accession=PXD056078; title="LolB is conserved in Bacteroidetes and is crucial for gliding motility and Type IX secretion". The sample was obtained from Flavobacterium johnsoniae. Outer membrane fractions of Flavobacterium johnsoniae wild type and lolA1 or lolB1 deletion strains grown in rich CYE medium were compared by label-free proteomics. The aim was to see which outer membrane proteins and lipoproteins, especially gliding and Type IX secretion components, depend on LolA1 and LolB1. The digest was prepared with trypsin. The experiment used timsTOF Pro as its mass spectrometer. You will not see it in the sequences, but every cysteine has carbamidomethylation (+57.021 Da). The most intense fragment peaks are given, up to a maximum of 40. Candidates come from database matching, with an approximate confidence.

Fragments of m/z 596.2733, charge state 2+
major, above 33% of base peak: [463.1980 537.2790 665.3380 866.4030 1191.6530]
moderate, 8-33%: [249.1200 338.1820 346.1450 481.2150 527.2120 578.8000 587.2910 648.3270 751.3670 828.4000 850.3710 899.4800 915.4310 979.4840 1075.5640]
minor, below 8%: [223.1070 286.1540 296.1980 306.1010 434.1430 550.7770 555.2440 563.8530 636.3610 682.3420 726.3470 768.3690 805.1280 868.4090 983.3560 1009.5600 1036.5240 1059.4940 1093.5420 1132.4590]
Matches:
  EFSYQSFQR (99%)
PTMs: none
Mass error: -3.0 ppm
Residues whose order the peaks leave open: E1-F2, S6-R9
Labelled peaks: 665.34 y5 | 537.28 y4 | 915.43 y7 | 828.40 y6 | 249.12 a2 | 527.21 b4 | 286.15 y2-NH3